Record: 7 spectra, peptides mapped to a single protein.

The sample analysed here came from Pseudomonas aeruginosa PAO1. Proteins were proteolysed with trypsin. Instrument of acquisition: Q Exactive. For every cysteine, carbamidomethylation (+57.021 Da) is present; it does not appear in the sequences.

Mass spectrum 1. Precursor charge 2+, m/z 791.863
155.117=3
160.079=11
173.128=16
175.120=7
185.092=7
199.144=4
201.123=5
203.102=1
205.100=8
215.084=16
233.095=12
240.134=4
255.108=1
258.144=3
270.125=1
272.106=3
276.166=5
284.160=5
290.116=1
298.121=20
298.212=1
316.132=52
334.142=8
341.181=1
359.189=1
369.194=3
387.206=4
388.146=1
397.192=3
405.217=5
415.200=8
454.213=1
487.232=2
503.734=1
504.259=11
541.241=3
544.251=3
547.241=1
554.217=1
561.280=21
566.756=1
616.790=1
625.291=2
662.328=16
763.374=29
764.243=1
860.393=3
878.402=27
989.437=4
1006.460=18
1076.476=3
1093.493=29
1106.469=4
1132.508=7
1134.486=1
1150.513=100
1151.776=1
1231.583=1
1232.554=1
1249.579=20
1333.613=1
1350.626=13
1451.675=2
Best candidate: MTTVGSQDTTGPMTR
ID confidence: 99%
Annotated peaks:
155.117=3 <?>
160.079=11 <?>
173.128=16 <internal TV-CO>
175.120=7 <y1>
185.092=7 <internal TT-H2O>
199.144=4 <?>
201.123=5 <internal TV>
203.102=1 <internal TT>
205.100=8 <a2>
215.084=16 <b2-H2O>
233.095=12 <b2>
240.134=4 <internal TVG-H2O>
255.108=1 <?>
258.144=3 <internal TVG>
270.125=1 <?>
272.106=3 <?>
276.166=5 <y2>
284.160=5 <?>
290.116=1 <?>
298.121=20 <?>
298.212=1 <?>
316.132=52 <b3-H2O>
334.142=8 <b3>
341.181=1 <?>
359.189=1 <internal TTVG>
369.194=3 <?>
387.206=4 <?>
388.146=1 <internal GSQD>
397.192=3 <?>
405.217=5 <?>
415.200=8 <b4-H2O>
454.213=1 <?>
487.232=2 <y4-NH3>
503.734=1 <y9++>
504.259=11 <y4>
541.241=3 <?>
544.251=3 <y5-NH3>
547.241=1 <?>
554.217=1 <?>
561.280=21 <y5>
566.756=1 <y11-H2O++>
616.790=1 <?>
625.291=2 <y12++>
662.328=16 <y6>
763.374=29 <y7>
764.243=1 <?>
860.393=3 <y8-H2O>
878.402=27 <y8>
989.437=4 <y9-NH3>
1006.460=18 <y9>
1076.476=3 <?>
1093.493=29 <y10>
1106.469=4 <?>
1132.508=7 <y11-H2O>
1134.486=1 <?>
1150.513=100 <y11>
1151.776=1 <?>
1231.583=1 <?>
1232.554=1 <y12-NH3>
1249.579=20 <y12>
1333.613=1 <y13-NH3>
1350.626=13 <y13>
1451.675=2 <y14>

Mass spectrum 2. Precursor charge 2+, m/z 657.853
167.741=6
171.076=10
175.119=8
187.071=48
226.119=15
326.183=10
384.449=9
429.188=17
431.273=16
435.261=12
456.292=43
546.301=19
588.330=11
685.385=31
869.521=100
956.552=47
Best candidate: GEATSPLIDKQR
ID confidence: 99%
Annotated peaks:
167.741=6 <?>
171.076=10 <?>
175.119=8 <y1>
187.071=48 <b2>
226.119=15 <?>
326.183=10 <?>
384.449=9 <?>
429.188=17 <?>
431.273=16 <y3>
435.261=12 <y7++>
456.292=43 <?>
546.301=19 <y4>
588.330=11 <?>
685.385=31 <?>
869.521=100 <y7>
956.552=47 <y8>

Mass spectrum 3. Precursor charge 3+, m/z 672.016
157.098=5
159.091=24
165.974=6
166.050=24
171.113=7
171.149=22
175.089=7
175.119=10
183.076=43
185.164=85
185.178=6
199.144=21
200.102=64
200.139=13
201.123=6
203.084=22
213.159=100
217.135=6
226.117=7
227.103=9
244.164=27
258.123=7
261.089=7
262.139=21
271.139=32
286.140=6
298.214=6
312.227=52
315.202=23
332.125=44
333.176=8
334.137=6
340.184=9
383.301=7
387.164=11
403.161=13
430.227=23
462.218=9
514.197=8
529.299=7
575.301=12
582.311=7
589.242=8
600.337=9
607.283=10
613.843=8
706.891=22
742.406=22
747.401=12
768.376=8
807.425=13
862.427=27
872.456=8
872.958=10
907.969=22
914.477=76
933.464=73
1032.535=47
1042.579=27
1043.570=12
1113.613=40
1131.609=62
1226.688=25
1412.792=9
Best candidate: AQAMEAWLAKPELLEADK
ID confidence: 99%
Annotated peaks:
157.098=5 <?>
159.091=24 <W immonium>
165.974=6 <?>
166.050=24 <?>
171.113=7 <?>
171.149=22 <?>
175.089=7 <?>
175.119=10 <?>
183.076=43 <b2-NH3>
185.164=85 <?>
185.178=6 <?>
199.144=21 <?>
200.102=64 <b2>
200.139=13 <?>
201.123=6 <?>
203.084=22 <?>
213.159=100 <?>
217.135=6 <?>
226.117=7 <?>
227.103=9 <?>
244.164=27 <?>
258.123=7 <?>
261.089=7 <?>
262.139=21 <y2>
271.139=32 <b3>
286.140=6 <?>
298.214=6 <?>
312.227=52 <?>
315.202=23 <?>
332.125=44 <internal AME>
333.176=8 <y3>
334.137=6 <?>
340.184=9 <internal PEL>
383.301=7 <?>
387.164=11 <internal EAW>
403.161=13 <internal AMEA>
430.227=23 <?>
462.218=9 <y4>
514.197=8 <b5-NH3>
529.299=7 <?>
575.301=12 <y5>
582.311=7 <internal PELLE>
589.242=8 <?>
600.337=9 <?>
607.283=10 <?>
613.843=8 <?>
706.891=22 <y12++>
742.406=22 <y13++>
747.401=12 <?>
768.376=8 <?>
807.425=13 <?>
862.427=27 <?>
872.456=8 <y15++>
872.958=10 <y15++ 13C>
907.969=22 <y16++>
914.477=76 <y8>
933.464=73 <?>
1032.535=47 <?>
1042.579=27 <y9>
1043.570=12 <?>
1113.613=40 <y10>
1131.609=62 <?>
1226.688=25 <y11>
1412.792=9 <?>

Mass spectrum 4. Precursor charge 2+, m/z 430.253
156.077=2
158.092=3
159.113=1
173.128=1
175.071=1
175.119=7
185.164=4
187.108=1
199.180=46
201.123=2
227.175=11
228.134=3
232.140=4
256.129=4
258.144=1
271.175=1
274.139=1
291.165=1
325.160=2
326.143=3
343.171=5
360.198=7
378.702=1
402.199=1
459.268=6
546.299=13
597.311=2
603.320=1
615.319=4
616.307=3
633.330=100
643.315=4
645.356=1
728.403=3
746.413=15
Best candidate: LLSSVQGR
ID confidence: 99%
Annotated peaks:
156.077=2 <?>
158.092=3 <y1-NH3>
159.113=1 <internal SV-CO>
173.128=1 <internal LS-CO>
175.071=1 <internal SS>
175.119=7 <y1>
185.164=4 <?>
187.108=1 <internal SV>
199.180=46 <a2>
201.123=2 <internal LS>
227.175=11 <b2>
228.134=3 <internal VQ>
232.140=4 <y2>
256.129=4 <internal SSV-H2O>
258.144=1 <?>
271.175=1 <?>
274.139=1 <internal SSV>
291.165=1 <?>
325.160=2 <?>
326.143=3 <?>
343.171=5 <y3-NH3>
360.198=7 <y3>
378.702=1 <?>
402.199=1 <internal SSVQ>
459.268=6 <y4>
546.299=13 <y5>
597.311=2 <?>
603.320=1 <?>
615.319=4 <y6-H2O>
616.307=3 <y6-NH3>
633.330=100 <y6>
643.315=4 <?>
645.356=1 <?>
728.403=3 <y7-H2O>
746.413=15 <y7>

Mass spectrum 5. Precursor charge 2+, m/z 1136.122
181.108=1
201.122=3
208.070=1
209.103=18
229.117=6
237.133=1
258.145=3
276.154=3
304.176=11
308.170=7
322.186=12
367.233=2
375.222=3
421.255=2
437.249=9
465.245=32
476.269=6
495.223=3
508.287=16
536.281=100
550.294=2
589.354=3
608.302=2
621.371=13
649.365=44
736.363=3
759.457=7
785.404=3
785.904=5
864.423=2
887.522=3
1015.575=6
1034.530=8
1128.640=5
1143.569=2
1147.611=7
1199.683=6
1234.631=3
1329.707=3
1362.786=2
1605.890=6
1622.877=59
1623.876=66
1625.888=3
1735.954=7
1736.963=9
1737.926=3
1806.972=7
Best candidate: DLVHAIPYYAIQQGLLTVEK
ID confidence: 99%
Annotated peaks:
181.108=1 <internal HA-CO>
201.122=3 <a2>
208.070=1 <?>
209.103=18 <internal HA>
229.117=6 <b2>
237.133=1 <internal VH>
258.145=3 <y2-H2O>
276.154=3 <y2>
304.176=11 <?>
308.170=7 <internal VHA>
322.186=12 <internal HAI>
367.233=2 <?>
375.222=3 <y3>
421.255=2 <internal LVHA>
437.249=9 <a4>
465.245=32 <b4>
476.269=6 <y4>
495.223=3 <internal PYYA>
508.287=16 <a5>
536.281=100 <b5>
550.294=2 <?>
589.354=3 <y5>
608.302=2 <internal PYYAI>
621.371=13 <a6>
649.365=44 <b6>
736.363=3 <internal PYYAIQ>
759.457=7 <y7>
785.404=3 <b14++>
785.904=5 <b14++ 13C>
864.423=2 <?>
887.522=3 <y8>
1015.575=6 <y9>
1034.530=8 <?>
1128.640=5 <?>
1143.569=2 <b10>
1147.611=7 <?>
1199.683=6 <y11>
1234.631=3 <?>
1329.707=3 <?>
1362.786=2 <?>
1605.890=6 <?>
1622.877=59 <y14>
1623.876=66 <y14 13C>
1625.888=3 <?>
1735.954=7 <y15>
1736.963=9 <y15 13C>
1737.926=3 <?>
1806.972=7 <?>

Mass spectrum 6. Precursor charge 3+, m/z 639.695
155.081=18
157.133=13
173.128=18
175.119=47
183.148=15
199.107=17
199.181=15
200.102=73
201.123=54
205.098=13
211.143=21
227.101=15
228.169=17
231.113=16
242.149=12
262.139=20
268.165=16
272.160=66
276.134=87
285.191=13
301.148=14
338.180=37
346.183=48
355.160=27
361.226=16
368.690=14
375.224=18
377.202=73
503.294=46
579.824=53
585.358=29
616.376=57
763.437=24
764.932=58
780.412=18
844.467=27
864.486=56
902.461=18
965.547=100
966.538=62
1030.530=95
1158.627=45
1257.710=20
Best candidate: AGFLSAIVKGEATSPLIDK
ID confidence: 99%
Annotated peaks:
155.081=18 <?>
157.133=13 <?>
173.128=18 <?>
175.119=47 <?>
183.148=15 <?>
199.107=17 <?>
199.181=15 <?>
200.102=73 <?>
201.123=54 <?>
205.098=13 <?>
211.143=21 <?>
227.101=15 <?>
228.169=17 <?>
231.113=16 <?>
242.149=12 <?>
262.139=20 <y2>
268.165=16 <?>
272.160=66 <internal LSA>
276.134=87 <b3>
285.191=13 <internal VKG>
301.148=14 <?>
338.180=37 <?>
346.183=48 <?>
355.160=27 <?>
361.226=16 <?>
368.690=14 <?>
375.224=18 <y3>
377.202=73 <?>
503.294=46 <?>
579.824=53 <y11++>
585.358=29 <y5>
616.376=57 <?>
763.437=24 <?>
764.932=58 <y15++>
780.412=18 <?>
844.467=27 <y8>
864.486=56 <?>
902.461=18 <?>
965.547=100 <?>
966.538=62 <?>
1030.530=95 <y10>
1158.627=45 <y11>
1257.710=20 <y12>

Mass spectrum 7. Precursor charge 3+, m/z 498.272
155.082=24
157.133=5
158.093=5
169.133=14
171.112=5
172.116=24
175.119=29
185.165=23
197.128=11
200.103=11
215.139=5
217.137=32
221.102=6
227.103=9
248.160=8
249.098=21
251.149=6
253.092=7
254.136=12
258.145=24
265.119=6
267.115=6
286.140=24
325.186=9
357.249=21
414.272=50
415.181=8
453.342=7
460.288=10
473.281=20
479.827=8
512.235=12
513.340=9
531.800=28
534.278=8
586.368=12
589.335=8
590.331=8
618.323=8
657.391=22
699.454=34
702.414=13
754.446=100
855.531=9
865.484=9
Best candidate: DGIEPVQPGSVGPLK
ID confidence: 99%
Annotated peaks:
155.082=24 <?>
157.133=5 <?>
158.093=5 <?>
169.133=14 <?>
171.112=5 <?>
172.116=24 <?>
175.119=29 <?>
185.165=23 <?>
197.128=11 <?>
200.103=11 <?>
215.139=5 <?>
217.137=32 <?>
221.102=6 <?>
227.103=9 <?>
248.160=8 <?>
249.098=21 <?>
251.149=6 <?>
253.092=7 <?>
254.136=12 <?>
258.145=24 <a3>
265.119=6 <?>
267.115=6 <?>
286.140=24 <b3>
325.186=9 <internal PVQ>
357.249=21 <y3>
414.272=50 <y4>
415.181=8 <b4>
453.342=7 <?>
460.288=10 <?>
473.281=20 <?>
479.827=8 <?>
512.235=12 <b5>
513.340=9 <y5>
531.800=28 <?>
534.278=8 <?>
586.368=12 <?>
589.335=8 <?>
590.331=8 <?>
618.323=8 <?>
657.391=22 <y7>
699.454=34 <?>
702.414=13 <?>
754.446=100 <y8>
855.531=9 <?>
865.484=9 <y9-NH3>

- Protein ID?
  Aconitate hydratase B (acnB, Q9I2V5).

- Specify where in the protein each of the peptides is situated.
  AGFLSAIVKGEATSPLIDK (65-83), GEATSPLIDKQR (74-85), DGIEPVQPGSVGPLK (207-221), MTTVGSQDTTGPMTR (411-425), DLVHAIPYYAIQQGLLTVEK (551-570), AQAMEAWLAKPELLEADK (648-665), LLSSVQGR (696-703).

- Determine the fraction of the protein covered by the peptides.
  Residues covered: 97; residues in the protein: 869; coverage: 11%.